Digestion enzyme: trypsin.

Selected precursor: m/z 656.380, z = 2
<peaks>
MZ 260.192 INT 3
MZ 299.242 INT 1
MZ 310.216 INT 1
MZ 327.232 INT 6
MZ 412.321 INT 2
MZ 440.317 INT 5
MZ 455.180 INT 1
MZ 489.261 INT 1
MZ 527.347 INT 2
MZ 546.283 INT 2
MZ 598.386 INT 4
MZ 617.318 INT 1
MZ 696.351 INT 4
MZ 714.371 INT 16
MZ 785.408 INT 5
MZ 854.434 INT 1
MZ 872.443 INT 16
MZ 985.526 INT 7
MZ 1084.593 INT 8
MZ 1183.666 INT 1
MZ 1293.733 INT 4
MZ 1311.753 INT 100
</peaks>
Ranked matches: no confident match
Observed mass: 1310.745 Da